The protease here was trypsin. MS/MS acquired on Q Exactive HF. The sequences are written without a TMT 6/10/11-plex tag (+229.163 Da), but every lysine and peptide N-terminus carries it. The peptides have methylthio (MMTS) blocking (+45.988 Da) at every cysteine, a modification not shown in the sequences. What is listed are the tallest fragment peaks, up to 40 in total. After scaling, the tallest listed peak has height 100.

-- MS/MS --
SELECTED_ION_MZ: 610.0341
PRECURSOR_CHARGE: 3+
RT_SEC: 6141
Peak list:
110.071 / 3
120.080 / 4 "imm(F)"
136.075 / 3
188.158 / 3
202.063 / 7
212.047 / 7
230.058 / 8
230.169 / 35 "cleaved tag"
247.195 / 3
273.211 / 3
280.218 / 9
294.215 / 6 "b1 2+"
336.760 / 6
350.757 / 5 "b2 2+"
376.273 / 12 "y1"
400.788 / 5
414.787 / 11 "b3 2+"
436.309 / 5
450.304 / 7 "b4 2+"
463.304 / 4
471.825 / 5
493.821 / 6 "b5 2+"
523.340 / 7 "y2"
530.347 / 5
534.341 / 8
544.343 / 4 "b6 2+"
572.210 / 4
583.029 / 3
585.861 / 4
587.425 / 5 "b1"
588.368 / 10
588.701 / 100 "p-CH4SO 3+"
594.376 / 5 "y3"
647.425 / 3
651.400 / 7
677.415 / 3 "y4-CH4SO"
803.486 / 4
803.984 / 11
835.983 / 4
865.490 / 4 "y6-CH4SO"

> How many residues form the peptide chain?
10 residues.

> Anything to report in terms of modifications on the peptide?
Yes, it is modified: oxidation on M7.

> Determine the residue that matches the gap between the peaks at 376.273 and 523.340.
The interval measures 147.067 and matches phenylalanine (F), residue mass 147.068.

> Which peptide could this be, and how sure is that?
  KIQASTM[Oxidation]AFK 99%

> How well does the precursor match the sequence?
That is an error of -5.0 ppm, since the calculated m/z is 610.0372.

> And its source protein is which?
Transgelin-2 (Tagln2, Q5XFX0, Rattus norvegicus), residues 79 to 88.

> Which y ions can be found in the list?
y1, y2 and y3.